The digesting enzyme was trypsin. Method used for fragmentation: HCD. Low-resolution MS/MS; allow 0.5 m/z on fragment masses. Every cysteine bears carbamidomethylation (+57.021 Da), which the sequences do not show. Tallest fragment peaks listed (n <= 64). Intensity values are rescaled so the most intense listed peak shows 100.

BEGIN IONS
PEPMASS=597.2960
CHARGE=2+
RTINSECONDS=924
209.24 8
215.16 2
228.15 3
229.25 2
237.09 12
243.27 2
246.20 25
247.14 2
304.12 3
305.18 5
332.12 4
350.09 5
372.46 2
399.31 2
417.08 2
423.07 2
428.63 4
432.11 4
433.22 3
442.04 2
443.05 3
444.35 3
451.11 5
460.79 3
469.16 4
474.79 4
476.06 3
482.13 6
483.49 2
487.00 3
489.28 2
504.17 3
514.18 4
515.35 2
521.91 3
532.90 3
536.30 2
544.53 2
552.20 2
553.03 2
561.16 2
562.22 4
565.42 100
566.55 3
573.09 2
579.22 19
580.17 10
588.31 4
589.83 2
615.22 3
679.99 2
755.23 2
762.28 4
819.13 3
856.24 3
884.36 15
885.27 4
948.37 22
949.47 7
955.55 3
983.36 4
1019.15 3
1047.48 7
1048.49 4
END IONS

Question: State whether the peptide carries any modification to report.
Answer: Reportable modification: yes; oxidation on M6.

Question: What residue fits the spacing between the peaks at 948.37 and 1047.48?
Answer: The gap is 99.11, which matches valine (V), residue mass 99.07.

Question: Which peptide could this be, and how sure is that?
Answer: IERDTM[+15.9949]GEVK
Estimated confidence: confident

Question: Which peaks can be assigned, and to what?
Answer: 246.20 = y2; 948.37 = b8; 579.22 = y5; 949.47 = b8 isotope; 1047.48 = b9; 1048.49 = b9 isotope; 562.22 = y5-NH3; 514.18 = b4; 762.28 = b6; 432.11 = y4; 615.22 = b5; 228.15 = y2-H2O; 215.16 = a2; 561.16 = y5-H2O; 399.31 = b3